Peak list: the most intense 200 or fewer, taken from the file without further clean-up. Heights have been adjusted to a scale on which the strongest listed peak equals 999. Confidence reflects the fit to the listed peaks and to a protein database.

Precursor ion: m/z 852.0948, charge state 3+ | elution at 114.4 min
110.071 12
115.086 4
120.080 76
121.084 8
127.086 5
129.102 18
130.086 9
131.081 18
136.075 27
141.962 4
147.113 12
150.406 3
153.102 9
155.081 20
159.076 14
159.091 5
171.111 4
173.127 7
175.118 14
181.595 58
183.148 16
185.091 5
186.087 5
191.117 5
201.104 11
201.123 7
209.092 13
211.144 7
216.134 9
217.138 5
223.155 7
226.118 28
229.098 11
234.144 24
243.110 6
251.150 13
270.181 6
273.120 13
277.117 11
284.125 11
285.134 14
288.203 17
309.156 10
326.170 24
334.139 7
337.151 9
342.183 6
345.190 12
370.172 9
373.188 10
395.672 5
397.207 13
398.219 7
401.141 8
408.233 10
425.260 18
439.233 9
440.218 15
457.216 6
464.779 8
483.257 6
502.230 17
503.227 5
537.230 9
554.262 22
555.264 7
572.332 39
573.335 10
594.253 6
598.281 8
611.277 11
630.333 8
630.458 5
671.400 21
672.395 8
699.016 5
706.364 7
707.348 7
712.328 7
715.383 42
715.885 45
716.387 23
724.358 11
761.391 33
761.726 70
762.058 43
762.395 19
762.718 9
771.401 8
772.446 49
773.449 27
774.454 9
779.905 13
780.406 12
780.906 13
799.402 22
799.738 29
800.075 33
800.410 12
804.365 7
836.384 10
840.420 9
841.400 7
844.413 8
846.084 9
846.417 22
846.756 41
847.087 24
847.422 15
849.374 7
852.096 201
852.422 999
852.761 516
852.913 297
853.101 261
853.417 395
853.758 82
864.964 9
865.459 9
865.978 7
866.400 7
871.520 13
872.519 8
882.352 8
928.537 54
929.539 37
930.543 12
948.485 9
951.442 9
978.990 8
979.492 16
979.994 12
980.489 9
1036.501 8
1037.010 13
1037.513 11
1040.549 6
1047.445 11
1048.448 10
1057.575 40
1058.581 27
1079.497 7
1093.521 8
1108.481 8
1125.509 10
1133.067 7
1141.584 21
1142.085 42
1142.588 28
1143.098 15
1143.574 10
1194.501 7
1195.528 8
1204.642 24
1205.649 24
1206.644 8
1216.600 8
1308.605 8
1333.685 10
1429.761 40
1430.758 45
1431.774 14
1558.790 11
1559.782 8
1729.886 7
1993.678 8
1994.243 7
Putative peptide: SANPLDNNGIEPGAFEGVTVFHIR, very high, 99%
Molecular formula: C113H172N32O36
Calculated mass: 2553.2612 Da
Bond coverage: 19 of 23
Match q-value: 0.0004
Organism: Homo sapiens
Measured neutral mass: 2553.263 Da
Termini: one end was not made by the enzyme
Residues whose order the peaks leave open: S1-A2, G9-I10, P12-A14
Peak labels:
ion	m/z
precursor³⁺	852.096
imm F	120.080
y21³⁺ M+1	761.726
y8	928.537
y6	772.446
y13²⁺ M+1	715.885
y13 M+1	1430.758
y21³⁺ M+2	762.058
y13²⁺	715.383
y21²⁺ M+1	1142.085
precursor-NH3³⁺ M+1	846.756
y9	1057.575
y13	1429.761
y4	572.332
y8 M+1	929.539
y22³⁺ M+2	800.075
y21³⁺	761.391
y22³⁺ M+1	799.738
int(PGA)	226.118
y21²⁺ M+2	1142.588
y6 M+1	773.449
y9 M+1	1058.581
int(PLD)	326.170
precursor-NH3³⁺ M+2	847.087
y10 M+1	1205.649
y10	1204.642
y13²⁺ M+2	716.387
y22³⁺	799.402
precursor-NH3³⁺	846.417
y21²⁺	1141.584
y5	671.400
y21³⁺ M+3	762.395
a2	131.081
y3	425.260
int(PGAFE)	502.230
y2	288.203
y18²⁺ M+1	979.492
precursor-NH3³⁺ M+3	847.422
y21²⁺ M+3	1143.098
y1	175.118
b2	159.076
y14²⁺ M+2	780.906
y14²⁺	779.905
y7	871.520
b3	273.120
int(GIEP)	397.207
y19²⁺ M+1	1037.010
imm H	110.071
y22³⁺ M+3	800.410
y14²⁺ M+1	780.406
y8 M+2	930.543
y18²⁺ M+2	979.994
int(PLDNNG)	611.277
y14	1558.790
y19²⁺ M+2	1037.513
int(EPG)	284.125
y3-NH3	408.233
y4 M+1	573.335
int(PGAF)	373.188
b11	1125.509
precursor-H2O³⁺	846.084
y16²⁺ M+1	865.459
b4	370.172
y16²⁺	864.964
y18²⁺ M+3	980.489
y6 M+2	774.454
y10 M+2	1206.644
int(DNNG)	401.141
y7 M+1	872.519
y18²⁺	978.990
y19²⁺	1036.501
b6	598.281
y8²⁺	464.779
y14 M+1	1559.782
b11-NH3	1108.481
imm F M+1	121.084
y14-NH3²⁺	771.401
y21-NH3²⁺	1133.067
int(FHI)	398.219
y13-H2O²⁺	706.364
int(FEG)	334.139
b7	712.328
b5	483.257
y9-NH3	1040.549

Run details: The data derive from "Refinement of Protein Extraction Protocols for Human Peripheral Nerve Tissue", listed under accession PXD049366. Organism of origin: Homo sapiens. Conditions of this sample: material: sural nerve tissue, fresh frozen; extract: RIPA buffer then 8 M urea, Bullet Blender; dose: 10000 µg tissue. Peptides were produced with trypsin as the protease. Which instrument and fragmentation? Orbitrap Eclipse and HCD.